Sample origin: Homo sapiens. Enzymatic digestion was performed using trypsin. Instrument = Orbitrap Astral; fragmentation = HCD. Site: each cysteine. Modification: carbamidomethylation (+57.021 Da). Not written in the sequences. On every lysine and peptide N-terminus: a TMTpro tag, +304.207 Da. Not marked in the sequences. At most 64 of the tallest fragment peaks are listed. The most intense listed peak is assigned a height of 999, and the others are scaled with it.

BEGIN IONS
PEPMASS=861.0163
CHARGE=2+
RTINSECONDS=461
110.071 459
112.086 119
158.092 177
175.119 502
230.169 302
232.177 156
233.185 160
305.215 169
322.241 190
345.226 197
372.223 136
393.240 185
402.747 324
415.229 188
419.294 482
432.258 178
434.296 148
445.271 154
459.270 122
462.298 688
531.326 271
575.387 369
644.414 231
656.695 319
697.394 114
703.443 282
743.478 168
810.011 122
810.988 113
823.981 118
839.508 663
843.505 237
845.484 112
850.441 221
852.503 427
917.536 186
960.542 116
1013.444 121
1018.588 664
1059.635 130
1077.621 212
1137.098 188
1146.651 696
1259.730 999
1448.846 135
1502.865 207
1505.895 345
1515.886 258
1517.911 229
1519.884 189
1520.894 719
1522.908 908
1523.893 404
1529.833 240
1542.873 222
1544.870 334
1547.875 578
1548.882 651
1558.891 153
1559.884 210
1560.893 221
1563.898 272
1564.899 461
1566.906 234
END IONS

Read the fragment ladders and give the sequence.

With m/z 861.0163 and charge 2+, the precursor has a neutral mass of 1720.018 Da.

y fragments, read from the C-terminus, starting with one water and one proton (19.018):
y1 175.119: +156.101 = R
y3 345.226: +170.107 = perhaps A + V, or G + L/I (order unknown)
y4 432.258: +87.032 = S
y5 531.326: +99.068 = V
y6 644.414: +113.088 = L/I
y7 743.478: +99.064 = V
y9 917.536: +174.058 = a mass that would fit S + S
y10 1018.588: +101.052 = T
y11 1146.651: +128.063 = Q
y12 1259.730: +113.079 = L/I
The whole peptide (MH+) lies 461.30 above the last y ion, matching R(+0.98) with the terminal +304.21

b series read N-terminus first; origin at a proton (1.007):
b1 462.298: +461.291 = R(+0.98) with the terminal +304.21
b2 575.387: +113.089 = L/I
b3 703.443: +128.056 = Q
b(n) 1077.621: +374.178 = residues left unassigned

That gives R[Deamidated]LQT<gap 174.058>VLVS<gap 170.107>R; these steps do not settle the rest. Any L could be I.

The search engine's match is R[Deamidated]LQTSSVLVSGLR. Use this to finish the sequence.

The gap of 174.058 is SS, calculated 174.064.
The gap of 170.107 is GL, calculated 170.106.
The peptide's calculated mass is 1720.017 Da.

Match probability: 90%
Ions assigned: 112.09 = immonium R-NH3, 158.09 = y1-NH3, 175.12 = y1, 305.22 = whole tag, 345.23 = y3, 415.23 = y4-NH3, 432.26 = y4, 459.27 = y9^2, 462.30 = b1, 531.33 = y5, 575.39 = b2, 644.41 = y6, 703.44 = b3, 743.48 = y7, 852.50 = p-NH3^2, 917.54 = y9, 960.54 = b6-H2O, 1018.59 = y10, 1077.62 = b7, 1146.65 = y11, 1259.73 = y12